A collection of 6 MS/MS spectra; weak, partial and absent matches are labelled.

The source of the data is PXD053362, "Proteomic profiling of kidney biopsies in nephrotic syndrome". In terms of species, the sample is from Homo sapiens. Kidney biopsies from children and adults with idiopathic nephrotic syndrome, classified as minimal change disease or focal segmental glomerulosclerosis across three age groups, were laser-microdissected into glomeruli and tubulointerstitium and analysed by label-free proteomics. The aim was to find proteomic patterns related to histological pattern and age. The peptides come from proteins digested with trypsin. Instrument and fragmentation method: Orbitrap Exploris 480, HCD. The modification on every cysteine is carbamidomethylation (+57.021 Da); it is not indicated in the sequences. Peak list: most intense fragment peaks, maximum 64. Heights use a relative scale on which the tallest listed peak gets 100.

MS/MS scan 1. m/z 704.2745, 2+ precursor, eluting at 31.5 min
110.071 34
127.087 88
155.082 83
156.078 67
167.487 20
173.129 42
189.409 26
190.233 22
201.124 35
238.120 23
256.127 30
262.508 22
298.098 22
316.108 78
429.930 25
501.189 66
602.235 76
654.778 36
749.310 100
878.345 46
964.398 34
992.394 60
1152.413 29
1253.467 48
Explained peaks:
- y1, 156.08
- y2, 316.11
- y4, 501.19
- y5, 602.24
- y6, 749.31
- y7, 878.35
- y8, 992.39
- y9, 1152.41
- y10, 1253.47
- b2, 155.08
- b3, 256.13
- b9, 964.40
- y2-H2O, 298.10
- b3-H2O, 238.12
- a2, 127.09
- H immonium, 110.07
Candidates, best first:
1. GPTCNEFTGQCH [very strong, 99%]
Chemical formula: C56H82N18O21S2
Calculated mass: 1406.5343 Da
Intensity explained: 80%
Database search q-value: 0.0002
Precursor neutral mass: 1406.534 Da

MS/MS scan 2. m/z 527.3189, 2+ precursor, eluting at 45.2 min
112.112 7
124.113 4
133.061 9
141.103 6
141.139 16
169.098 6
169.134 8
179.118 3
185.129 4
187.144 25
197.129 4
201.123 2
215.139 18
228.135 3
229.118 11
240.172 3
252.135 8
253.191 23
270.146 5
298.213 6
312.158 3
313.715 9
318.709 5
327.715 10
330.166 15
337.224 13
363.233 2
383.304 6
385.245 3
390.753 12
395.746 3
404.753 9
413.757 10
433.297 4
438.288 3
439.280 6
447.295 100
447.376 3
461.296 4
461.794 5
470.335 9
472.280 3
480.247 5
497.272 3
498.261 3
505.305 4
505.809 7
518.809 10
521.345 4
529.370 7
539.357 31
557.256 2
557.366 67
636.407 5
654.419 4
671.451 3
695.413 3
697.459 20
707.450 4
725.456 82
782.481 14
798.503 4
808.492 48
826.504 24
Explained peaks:
- y1, 133.06
- b2, 185.13
- b3, 298.21
- b7, 695.41
- b8, 808.49
- b8++, 404.75
- b9++, 461.30
- y2-H2O, 228.14
- y2-NH3, 229.12
- b8-H2O++, 395.75
- parent-NH3++, 518.81
- b9++ isotope, 461.79
Candidates, best first:
1. ALLDPKGILN [very weak, 35%]
Precursor neutral mass: 1052.623 Da

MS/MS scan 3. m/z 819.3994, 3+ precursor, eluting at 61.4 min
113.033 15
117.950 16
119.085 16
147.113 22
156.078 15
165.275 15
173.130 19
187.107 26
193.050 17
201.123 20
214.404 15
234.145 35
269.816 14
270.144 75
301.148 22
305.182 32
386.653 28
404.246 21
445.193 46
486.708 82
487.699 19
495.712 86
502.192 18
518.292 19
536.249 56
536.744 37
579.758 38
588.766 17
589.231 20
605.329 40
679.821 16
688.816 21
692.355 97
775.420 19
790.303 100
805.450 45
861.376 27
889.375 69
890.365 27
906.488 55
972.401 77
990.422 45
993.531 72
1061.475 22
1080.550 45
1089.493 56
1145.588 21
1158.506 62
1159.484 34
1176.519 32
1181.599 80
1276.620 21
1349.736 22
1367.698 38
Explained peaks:
- y1, 147.11
- y2, 234.15
- y3, 305.18
- y4, 404.25
- y5, 518.29
- y6, 605.33
- y7, 692.36
- y8, 805.45
- y9, 906.49
- y10, 993.53
- y11, 1080.55
- y12, 1181.60
- y14, 1367.70
- b5, 502.19
- b6, 589.23
- b8, 790.30
- b9, 889.38
- b10, 990.42
- b11, 1089.49
- b12, 1176.52
- y16-H2O++, 775.42
- b10-H2O, 972.40
- b12-H2O, 1158.51
- b12-NH3, 1159.48
- a9, 861.38
- internal-LS-CO, 173.13
- internal-VS, 187.11
- internal-LS, 201.12
- internal-SNV, 301.15
Candidates, best first:
1. M(ox)SGD(-h2o)LSSNVTVSVTSSTISSNVASK [weak, 40%]
2. M(ox)S(-h2o)GDLSSNVTVSVTSSTISSNVASK [very weak, 20%]
3. M(ox)SGDLS(-h2o)SNVTVSVTSSTISSNVASK [very weak, 15%]
4. M(ox)SGDLSS(-h2o)NVTVSVTSSTISSNVASK [very weak, 10%]
The peaks do not settle the modification site.
Precursor neutral mass: 2455.176 Da

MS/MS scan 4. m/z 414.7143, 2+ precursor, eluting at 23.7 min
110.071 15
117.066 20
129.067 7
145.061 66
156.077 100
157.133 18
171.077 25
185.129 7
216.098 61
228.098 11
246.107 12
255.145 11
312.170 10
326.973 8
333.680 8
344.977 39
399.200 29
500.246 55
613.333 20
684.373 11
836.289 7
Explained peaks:
- y4, 500.25
- y5, 613.33
- y6, 684.37
- b2, 145.06
- b3, 216.10
- y6-H2O++, 333.68
- a2, 117.07
- internal-GA, 129.07
- internal-AL-CO, 157.13
- internal-AL, 185.13
- H immonium, 110.07
Candidates, best first:
1. SGALHSEK [weak, 50%]
Precursor neutral mass: 827.414 Da

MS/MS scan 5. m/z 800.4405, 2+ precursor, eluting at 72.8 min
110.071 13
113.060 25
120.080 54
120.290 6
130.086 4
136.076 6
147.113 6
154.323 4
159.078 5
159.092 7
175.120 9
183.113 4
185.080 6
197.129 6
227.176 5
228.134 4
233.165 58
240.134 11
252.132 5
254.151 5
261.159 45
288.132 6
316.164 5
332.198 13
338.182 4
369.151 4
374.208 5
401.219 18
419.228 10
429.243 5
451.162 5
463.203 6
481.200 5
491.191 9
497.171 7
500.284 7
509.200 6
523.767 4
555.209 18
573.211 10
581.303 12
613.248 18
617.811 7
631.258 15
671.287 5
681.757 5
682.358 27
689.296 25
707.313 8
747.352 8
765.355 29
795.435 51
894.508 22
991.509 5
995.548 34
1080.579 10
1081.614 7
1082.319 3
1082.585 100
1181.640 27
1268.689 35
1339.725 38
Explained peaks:
- y1, 175.12
- y2, 338.18
- y4, 581.30
- y5, 682.36
- y6, 795.44
- y7, 894.51
- y8, 995.55
- y9, 1082.59
- y10, 1181.64
- y11, 1268.69
- y12, 1339.73
- b2, 261.16
- b3, 332.20
- b4, 419.23
- b4-H2O, 401.22
- b5-H2O, 500.28
- a2, 233.17
- internal-AS, 159.08
- F immonium, 120.08
- Y immonium, 136.08
Candidates, best first:
1. FLASVSTVLTSK(fo)YR [strong, 90%]
Chemical formula: C73H118N18O22
Calculated mass: 1598.8668 Da
Intensity explained: 62%
Precursor neutral mass: 1598.866 Da

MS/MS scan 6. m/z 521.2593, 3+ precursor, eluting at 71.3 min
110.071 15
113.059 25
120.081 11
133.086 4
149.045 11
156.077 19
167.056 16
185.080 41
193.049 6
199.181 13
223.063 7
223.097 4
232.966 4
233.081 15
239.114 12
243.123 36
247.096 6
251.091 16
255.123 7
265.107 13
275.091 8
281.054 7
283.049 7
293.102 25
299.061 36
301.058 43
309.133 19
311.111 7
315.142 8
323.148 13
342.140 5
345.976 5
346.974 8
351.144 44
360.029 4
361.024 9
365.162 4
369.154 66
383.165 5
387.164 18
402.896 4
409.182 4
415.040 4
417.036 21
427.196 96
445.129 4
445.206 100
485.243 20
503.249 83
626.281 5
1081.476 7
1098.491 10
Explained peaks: none
Candidates, best first: unknown
Precursor neutral mass: 1560.756 Da